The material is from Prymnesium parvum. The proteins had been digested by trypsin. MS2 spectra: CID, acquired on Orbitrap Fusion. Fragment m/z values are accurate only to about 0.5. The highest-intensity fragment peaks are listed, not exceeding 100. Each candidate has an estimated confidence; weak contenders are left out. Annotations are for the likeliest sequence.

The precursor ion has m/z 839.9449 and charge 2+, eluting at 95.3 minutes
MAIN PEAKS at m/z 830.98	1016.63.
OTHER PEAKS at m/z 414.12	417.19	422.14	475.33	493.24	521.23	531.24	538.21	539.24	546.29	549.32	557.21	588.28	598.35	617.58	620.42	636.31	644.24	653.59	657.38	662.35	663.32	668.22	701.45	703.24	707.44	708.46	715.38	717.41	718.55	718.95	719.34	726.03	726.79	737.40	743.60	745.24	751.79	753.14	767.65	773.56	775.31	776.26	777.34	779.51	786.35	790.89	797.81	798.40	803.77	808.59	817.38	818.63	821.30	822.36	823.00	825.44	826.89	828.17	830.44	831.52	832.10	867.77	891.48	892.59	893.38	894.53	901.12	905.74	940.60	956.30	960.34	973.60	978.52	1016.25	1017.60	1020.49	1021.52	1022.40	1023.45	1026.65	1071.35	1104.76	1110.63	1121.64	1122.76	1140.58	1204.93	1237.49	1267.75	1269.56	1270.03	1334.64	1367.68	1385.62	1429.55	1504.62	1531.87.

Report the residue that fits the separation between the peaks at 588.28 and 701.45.
The spacing comes out at 113.17. That corresponds to leucine or isoleucine (L/I), residue mass 113.08.

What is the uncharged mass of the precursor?
1677.875 Da, found by subtracting 1.00728 from the m/z and multiplying the difference by 2.

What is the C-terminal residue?
Arginine (R)

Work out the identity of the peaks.
| m/z | ion |
|---|---|
| 475.33 | y3 +YHR |
| 588.28 | y4 +I |
| 701.45 | y5 +L |
| 1026.65 | y8 +PID |
| 1140.58 | y9 +N |
| 775.31 | y14^2 |
| 978.52 | b10 |
| 1367.68 | b13 +LIY |
| 1531.87 | y14-H2O |
| 422.14 | b5-H2O |
| 521.23 | b6-H2O |
| 636.31 | b7-NH3 |
| 830.98 | p-H2O^2 |

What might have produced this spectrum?
* EPVGGVNPIDLIYHR (prob. 0.99)